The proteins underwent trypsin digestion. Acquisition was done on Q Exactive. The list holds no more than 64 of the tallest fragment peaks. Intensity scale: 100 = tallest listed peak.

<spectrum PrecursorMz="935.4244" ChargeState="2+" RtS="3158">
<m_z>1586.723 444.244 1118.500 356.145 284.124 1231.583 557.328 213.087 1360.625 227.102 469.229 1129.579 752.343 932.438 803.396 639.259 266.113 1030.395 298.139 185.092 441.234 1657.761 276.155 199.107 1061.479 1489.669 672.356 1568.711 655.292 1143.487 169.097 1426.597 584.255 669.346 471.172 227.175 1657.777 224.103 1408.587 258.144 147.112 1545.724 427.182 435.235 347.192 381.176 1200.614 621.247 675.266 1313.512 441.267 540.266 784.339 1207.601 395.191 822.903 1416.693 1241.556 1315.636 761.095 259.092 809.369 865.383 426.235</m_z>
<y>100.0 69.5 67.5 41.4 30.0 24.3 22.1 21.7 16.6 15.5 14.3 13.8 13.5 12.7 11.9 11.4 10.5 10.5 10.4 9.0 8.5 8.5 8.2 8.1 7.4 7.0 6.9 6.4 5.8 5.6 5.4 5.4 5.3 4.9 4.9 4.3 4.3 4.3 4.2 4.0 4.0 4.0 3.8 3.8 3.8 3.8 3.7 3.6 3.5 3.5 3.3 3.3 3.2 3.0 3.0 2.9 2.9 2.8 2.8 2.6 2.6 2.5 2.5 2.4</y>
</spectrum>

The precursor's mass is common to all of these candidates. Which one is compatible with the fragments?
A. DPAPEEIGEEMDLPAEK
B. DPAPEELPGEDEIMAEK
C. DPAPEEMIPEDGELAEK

Option A, DPAPEEIGEEMDLPAEK. Count of matched b and y ions: 23 for A, 14 for B and 12 for C.

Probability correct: 0.99
Matched peaks:
ion	m/z
y1	147.112
PA internal	169.097
a2	185.092
PE-28 internal	199.107
b2	213.087
PE internal	227.102
y2-18	258.144
EE internal	259.092
b3-18	266.113
y2	276.155
b3	284.124
APE internal	298.139
y3	347.192
PEE internal	356.145
b4	381.176
PAPE internal	395.191
y4-18	426.235
APEE internal	427.182
y4	444.244
PEEI internal	469.229
y5	557.328
b6-18	621.247
b6	639.259
PEEIGE internal	655.292
y6	672.356
b7	752.343
y7	803.396
b8	809.369
y8	932.438
y9	1061.479
y10	1118.500
y11	1231.583
b12	1313.512
y12	1360.625
b13-18	1408.587
b13	1426.597
y13	1489.669
y14-18	1568.711
y14	1586.723
y15	1657.761